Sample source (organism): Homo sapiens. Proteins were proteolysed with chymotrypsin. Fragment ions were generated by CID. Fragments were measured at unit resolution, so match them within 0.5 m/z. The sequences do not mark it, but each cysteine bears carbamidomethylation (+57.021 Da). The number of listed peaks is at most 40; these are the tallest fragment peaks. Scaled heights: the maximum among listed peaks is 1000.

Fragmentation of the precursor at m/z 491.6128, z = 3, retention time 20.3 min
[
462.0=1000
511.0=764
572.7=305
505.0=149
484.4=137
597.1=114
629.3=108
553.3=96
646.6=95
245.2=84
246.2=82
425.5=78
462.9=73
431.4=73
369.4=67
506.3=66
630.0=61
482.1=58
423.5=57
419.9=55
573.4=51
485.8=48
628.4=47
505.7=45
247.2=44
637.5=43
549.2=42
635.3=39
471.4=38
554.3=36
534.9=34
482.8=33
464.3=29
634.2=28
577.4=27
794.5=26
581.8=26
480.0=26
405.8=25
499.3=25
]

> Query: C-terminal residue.
Y = tyrosine.

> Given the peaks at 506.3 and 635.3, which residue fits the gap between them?
For a gap of 129.0, the match is glutamate (E), with residue mass 129.0.

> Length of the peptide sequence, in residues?
13 residues long.

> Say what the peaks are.
506.3	y4
635.3	y5 +E
423.5	y7 2+ +PL
629.3	y11 2+
628.4	b6
484.4	b9 2+ +PLE
597.1	b11 2+ +PK
646.6	b12 2+ +V

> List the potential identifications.
SKARGQPLEPKVY
P(correct): 0.99

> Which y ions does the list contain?
y4, y5, y7 and y11.

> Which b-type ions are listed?
b6, b9, b11 and b12.

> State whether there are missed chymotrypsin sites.
1 missed, following L8.

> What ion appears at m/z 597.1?
The peak at m/z 597.1 is assigned to b11 2+, which represents the first 11 residues (SKARGQPLEPK), charge 2+.